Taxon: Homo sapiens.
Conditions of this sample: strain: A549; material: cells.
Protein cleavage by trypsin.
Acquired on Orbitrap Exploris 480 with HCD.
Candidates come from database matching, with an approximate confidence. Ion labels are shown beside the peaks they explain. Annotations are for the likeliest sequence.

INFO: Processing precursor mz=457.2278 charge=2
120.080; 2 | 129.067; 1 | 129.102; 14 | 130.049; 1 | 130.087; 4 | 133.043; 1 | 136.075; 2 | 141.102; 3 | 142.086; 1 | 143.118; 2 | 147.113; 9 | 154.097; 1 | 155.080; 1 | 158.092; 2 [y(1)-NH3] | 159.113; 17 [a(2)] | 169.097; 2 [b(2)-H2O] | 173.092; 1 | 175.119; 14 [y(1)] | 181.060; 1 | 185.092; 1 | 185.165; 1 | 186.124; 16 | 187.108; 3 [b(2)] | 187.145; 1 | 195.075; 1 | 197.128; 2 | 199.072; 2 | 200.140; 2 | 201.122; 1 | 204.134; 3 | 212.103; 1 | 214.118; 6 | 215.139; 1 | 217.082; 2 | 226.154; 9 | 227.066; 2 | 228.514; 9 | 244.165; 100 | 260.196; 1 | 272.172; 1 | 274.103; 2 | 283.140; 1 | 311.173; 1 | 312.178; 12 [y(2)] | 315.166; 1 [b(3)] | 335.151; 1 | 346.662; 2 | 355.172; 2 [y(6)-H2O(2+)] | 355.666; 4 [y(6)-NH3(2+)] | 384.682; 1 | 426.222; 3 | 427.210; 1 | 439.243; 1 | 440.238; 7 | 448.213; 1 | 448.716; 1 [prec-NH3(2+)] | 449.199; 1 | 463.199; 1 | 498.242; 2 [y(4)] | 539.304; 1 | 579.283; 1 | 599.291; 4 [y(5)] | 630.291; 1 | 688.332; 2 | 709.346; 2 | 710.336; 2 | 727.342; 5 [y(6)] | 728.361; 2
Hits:
1. SVQTADHR, probability 99%
PTMs: none; Theoretical neutral mass: 912.4413 Da; Backbone bonds with an ion: 5 of 7; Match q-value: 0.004; Taxon: Homo sapiens; Measured neutral mass: 912.441 Da; Peptide ends: one end was not made by the enzyme